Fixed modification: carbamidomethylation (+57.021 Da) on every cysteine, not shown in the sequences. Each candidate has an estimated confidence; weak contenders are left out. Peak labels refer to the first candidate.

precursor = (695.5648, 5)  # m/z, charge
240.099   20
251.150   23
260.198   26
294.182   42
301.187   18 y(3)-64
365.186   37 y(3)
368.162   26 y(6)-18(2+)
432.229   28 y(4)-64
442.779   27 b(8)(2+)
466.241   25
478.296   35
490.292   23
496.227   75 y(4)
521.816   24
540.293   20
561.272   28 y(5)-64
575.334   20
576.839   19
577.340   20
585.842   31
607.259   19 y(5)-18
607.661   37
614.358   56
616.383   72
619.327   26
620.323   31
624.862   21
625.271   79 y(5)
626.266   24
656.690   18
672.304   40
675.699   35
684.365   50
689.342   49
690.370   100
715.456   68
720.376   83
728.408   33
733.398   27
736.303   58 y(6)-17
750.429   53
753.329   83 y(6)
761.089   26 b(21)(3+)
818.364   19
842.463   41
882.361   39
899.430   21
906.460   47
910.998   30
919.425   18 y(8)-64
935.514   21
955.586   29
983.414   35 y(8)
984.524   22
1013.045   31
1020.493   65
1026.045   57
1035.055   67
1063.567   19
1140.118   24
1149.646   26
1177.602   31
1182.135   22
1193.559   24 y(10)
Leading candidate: LVPAHIRPVLASQGLDIDHFTPLTEQEMM(ox)AK
Probability: 80%
Next best: LVPAHIRPVLASQGLDIDHFTPLTEQEM(ox)MAK (10%)
The doubt is over which residue is modified.
Protein: Protein kinase domain-containing protein (FUG_LOCUS122030, A0A2H3HJG0)
Position in protein: 362-392
Measured neutral mass: 3472.788 Da

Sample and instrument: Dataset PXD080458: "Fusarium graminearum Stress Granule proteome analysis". Sample organism: Fusarium graminearum. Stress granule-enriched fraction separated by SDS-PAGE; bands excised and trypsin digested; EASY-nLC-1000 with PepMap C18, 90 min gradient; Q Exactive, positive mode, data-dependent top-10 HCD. Proteins were subjected to digestion with trypsin. Measured on Q Exactive.